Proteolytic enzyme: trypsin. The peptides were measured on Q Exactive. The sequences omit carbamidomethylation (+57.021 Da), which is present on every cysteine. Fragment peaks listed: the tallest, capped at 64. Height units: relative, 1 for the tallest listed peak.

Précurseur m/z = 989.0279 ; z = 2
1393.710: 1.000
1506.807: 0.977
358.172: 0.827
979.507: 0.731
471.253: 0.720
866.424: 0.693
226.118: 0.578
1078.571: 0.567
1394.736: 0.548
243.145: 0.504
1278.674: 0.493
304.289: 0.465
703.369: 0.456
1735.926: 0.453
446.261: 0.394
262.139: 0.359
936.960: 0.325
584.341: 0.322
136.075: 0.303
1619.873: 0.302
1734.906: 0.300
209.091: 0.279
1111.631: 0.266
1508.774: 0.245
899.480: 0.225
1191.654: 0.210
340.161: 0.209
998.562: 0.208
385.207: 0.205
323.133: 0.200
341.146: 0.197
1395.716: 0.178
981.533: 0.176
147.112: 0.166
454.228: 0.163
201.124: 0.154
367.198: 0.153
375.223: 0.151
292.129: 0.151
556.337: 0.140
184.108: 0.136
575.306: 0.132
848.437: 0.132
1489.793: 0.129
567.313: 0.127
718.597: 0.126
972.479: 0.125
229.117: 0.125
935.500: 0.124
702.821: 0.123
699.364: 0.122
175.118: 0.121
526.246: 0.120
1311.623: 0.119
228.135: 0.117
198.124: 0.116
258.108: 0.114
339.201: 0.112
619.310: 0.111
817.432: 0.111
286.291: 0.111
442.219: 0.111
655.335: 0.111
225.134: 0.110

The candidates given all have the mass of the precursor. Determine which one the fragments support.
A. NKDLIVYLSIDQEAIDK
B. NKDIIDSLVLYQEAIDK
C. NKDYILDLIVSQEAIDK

Option B. b and y ions with a match: 14 for A, 23 for B and 10 for C.

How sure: 99%
Assignments:
| m/z | ion |
|---|---|
| 1393.71 | y12 |
| 1506.81 | y13 |
| 358.17 | b3 |
| 979.51 | y8 |
| 471.25 | b4 |
| 866.42 | y7 |
| 226.12 | b2-NH3 |
| 1078.57 | y9 |
| 243.15 | b2 |
| 1278.67 | y11 |
| 703.37 | y6 |
| 446.26 | y4 |
| 262.14 | y2 |
| 584.34 | b5 |
| 136.08 | imm. Y |
| 1619.87 | y14 |
| 1734.91 | y15 |
| 1111.63 | b10 |
| 899.48 | b8 |
| 1191.65 | y10 |
| 340.16 | b3-H2O |
| 998.56 | b9 |
| 341.15 | b3-NH3 |
| 981.53 | b9-NH3 |
| 147.11 | y1 |
| 454.23 | b4-NH3 |
| 201.12 | internal SL |
| 375.22 | y3 |
| 292.13 | internal YQ |
| 575.31 | y5 |
| 1489.79 | y13-NH3 |
| 567.31 | b5-NH3 |
| 229.12 | internal DI |
| 699.36 | b6 |
| 258.11 | internal QE |
| 225.13 | b2-H2O |